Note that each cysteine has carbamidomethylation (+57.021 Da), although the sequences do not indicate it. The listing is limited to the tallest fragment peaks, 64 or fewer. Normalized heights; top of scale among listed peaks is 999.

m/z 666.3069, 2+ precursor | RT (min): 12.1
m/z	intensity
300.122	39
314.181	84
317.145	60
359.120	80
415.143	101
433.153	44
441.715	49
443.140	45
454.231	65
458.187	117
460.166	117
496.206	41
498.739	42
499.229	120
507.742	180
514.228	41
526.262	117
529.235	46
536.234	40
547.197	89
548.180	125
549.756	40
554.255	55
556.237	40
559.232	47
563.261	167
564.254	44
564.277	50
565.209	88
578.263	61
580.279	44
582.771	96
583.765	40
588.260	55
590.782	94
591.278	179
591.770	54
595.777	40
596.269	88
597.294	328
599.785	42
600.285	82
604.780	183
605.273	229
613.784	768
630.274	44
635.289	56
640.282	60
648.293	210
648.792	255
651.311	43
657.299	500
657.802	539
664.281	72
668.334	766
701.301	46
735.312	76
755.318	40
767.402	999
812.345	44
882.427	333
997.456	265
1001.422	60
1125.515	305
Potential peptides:
- KNAPDAAVDDQTS [0.99]
Elemental formula: C53H86N16O24; Calculated monoisotopic mass: 1330.6001 Da; Error: -0.6 ppm; Cleavages seen: 9 of 12; Residues the ladder does not order: K1-A3, P4-D5
Ion assignments:
300.122	39	n/a
314.181	84	b3
317.145	60	y3-H2O
359.120	80	int DDQ
415.143	101	n/a
433.153	44	y4-NH3
441.715	49	b9++
443.140	45	n/a
454.231	65	int PDAAV
458.187	117	int VDDQ
460.166	117	int DDQT
496.206	41	n/a
498.739	42	n/a
499.229	120	b10++
507.742	180	n/a
514.228	41	n/a
526.262	117	b5
529.235	46	n/a
536.234	40	n/a
547.197	89	y5-H2O
548.180	125	y5-NH3
549.756	40	n/a
554.255	55	b11-H2O++
556.237	40	n/a
559.232	47	n/a
563.261	167	b11++
564.254	44	n/a
564.277	50	n/a
565.209	88	y5
578.263	61	n/a
580.279	44	n/a
582.771	96	n/a
583.765	40	n/a
588.260	55	n/a
590.782	94	n/a
591.278	179	n/a
591.770	54	n/a
595.777	40	n/a
596.269	88	n/a
597.294	328	b6
599.785	42	n/a
600.285	82	n/a
604.780	183	b12-H2O++
605.273	229	b12-NH3++
613.784	768	b12++
630.274	44	n/a
635.289	56	n/a
640.282	60	n/a
648.293	210	n/a
648.792	255	n/a
651.311	43	b7-NH3
657.299	500	precursor-H2O++
657.802	539	precursor-H2O++ 13C
664.281	72	y6
668.334	766	b7
701.301	46	n/a
735.312	76	y7
755.318	40	n/a
767.402	999	b8
812.345	44	n/a
882.427	333	b9
997.456	265	b10
1001.422	60	n/a
1125.515	305	b11

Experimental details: Sample from Flavobacterium sp. F52. Enzyme: trypsin. Spectra from Orbitrap Fusion.